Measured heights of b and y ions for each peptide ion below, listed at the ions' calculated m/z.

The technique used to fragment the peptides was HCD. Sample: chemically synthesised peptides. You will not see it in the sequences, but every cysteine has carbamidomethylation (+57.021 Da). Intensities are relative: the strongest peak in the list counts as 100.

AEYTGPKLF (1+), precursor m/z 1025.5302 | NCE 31
860.451[100] <b8>
504.318[79] <y4>
561.340[62] <y5>
662.387[58] <y6>
825.451[53] <y7>
747.367[22] <b7>
201.087[21] <b2>
407.265[18] <y3>
364.150[13] <b3>
522.219[13] <b5>
954.493[12] <y8>

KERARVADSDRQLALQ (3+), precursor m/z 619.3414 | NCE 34
463.762[100] <b8²⁺>
147.076[80] <y1>
564.791[39] <b10²⁺>
930.500[38] <y8>
260.160[24] <y2>
728.441[20] <y6>
321.196[15] <b5²⁺>
798.932[14] <b14²⁺>
642.842[14] <b11²⁺>
855.474[11] <b15²⁺>
608.320[9] <y11²⁺>
406.248[6] <b7²⁺>
799.940[4] <y14²⁺>
507.278[3] <b9²⁺>

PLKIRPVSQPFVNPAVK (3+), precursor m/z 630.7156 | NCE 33
147.113[100] <y1>
840.501[99] <y15²⁺>
211.144[85] <b2>
871.504[73] <y8>
738.938[71] <b13²⁺>
414.271[65] <y4>
510.322[59] <b9²⁺>
436.255[57] <y8²⁺>
776.454[54] <y14²⁺>
897.043[51] <y16²⁺>
872.517[49] <b16²⁺>
632.382[48] <b11²⁺>
246.181[36] <y2>
627.382[32] <y6>
719.912[29] <y13²⁺>
528.314[27] <y5>
1019.636[24] <b9>
681.916[22] <b12²⁺>
822.983[16] <b15²⁺>
558.848[15] <b10²⁺>
159.113[10] <y3²⁺>

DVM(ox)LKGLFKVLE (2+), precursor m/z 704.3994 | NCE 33
362.138[100] <b3>
261.145[65] <y2>
574.331[50] <b10²⁺>
215.103[37] <b2>
920.491[29] <b8>
933.577[29] <y8>
148.060[27] <y1>
773.423[23] <b7>
630.873[23] <b11²⁺>
805.482[22] <y7>
475.222[22] <b4>
488.308[18] <y4>
467.292[17] <y8²⁺>
1048.586[15] <b9>
597.352[15] <y10²⁺>
1046.661[13] <y9>
523.834[11] <y9²⁺>
1147.654[11] <b10>
524.797[9] <b9²⁺>
660.339[9] <b6>
646.886[8] <y11²⁺>
635.376[7] <y5>
360.213[6] <y3>
603.317[4] <b5>
1193.696[3] <y10>
748.460[2] <y6>

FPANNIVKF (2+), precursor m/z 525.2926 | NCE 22
451.758[100] <y8²⁺>
756.404[58] <b7>
805.457[32] <y7>
294.181[31] <y2>
902.509[17] <y8>
166.086[13] <y1>
884.499[12] <b8>
657.336[12] <b6>
245.128[12] <b2>
393.250[7] <y3>
734.420[7] <y6>
442.753[6] <b8²⁺>
316.166[4] <b3>
544.251[4] <b5>
620.377[2] <y5>
403.232[2] <y7²⁺>
506.334[2] <y4>
430.208[1] <b4>

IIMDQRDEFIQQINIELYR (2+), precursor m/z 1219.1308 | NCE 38
983.013[100] <y15²⁺>
451.266[28] <y3>
175.119[27] <y1>
1176.637[18] <y9>
872.429[15] <b7>
807.436[9] <y6>
1001.472[9] <b8>
1261.625[7] <b10>
920.520[7] <y7>
227.175[7] <b2>
580.309[6] <y4>
1436.790[6] <y11>